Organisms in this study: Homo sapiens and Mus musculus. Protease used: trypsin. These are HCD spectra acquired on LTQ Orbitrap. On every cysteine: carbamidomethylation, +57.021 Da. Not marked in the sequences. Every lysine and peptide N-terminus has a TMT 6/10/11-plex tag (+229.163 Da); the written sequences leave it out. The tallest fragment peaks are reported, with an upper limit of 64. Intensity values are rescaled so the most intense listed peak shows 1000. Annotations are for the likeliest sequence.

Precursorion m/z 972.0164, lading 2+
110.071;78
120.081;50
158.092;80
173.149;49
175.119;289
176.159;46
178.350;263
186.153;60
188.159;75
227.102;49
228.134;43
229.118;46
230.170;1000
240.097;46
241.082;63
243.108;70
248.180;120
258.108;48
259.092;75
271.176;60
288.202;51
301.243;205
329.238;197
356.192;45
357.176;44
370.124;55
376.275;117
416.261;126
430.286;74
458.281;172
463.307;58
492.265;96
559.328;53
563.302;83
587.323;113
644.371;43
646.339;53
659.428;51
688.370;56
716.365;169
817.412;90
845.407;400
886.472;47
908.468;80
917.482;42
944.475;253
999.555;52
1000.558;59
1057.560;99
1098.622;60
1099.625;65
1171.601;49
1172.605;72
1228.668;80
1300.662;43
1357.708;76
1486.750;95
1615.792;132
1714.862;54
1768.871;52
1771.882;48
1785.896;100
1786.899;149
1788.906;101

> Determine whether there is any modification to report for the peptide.
No, nothing to report.

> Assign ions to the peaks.
175.119 = y1 +R, 288.202 = y2 +L, 416.261 = y3 +Q, 644.371 = y5 +VE, 886.472 = y7 +NQ, 999.555 = y8 +L, 1098.622 = y9 +V, 329.238 = b1 +V, 458.281 = b2 +E, 587.323 = b3 +E, 716.365 = b4 +E, 845.407 = b5 +E, 944.475 = b6 +V, 1057.560 = b7 +L, 1171.601 = b8 +N, 158.092 = y1-NH3, 271.176 = y2-NH3, 301.243 = a1, 430.286 = a2, 559.328 = a3, 688.370 = a4, 817.412 = a5, 356.192 = int(LNQ), 357.176 = int(QVE), 230.170 = intact tag, 1000.558 = y8 iso1, 1099.625 = y9 iso1

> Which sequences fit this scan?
{"VEEEEVLNQVEQLR": "almost certain"}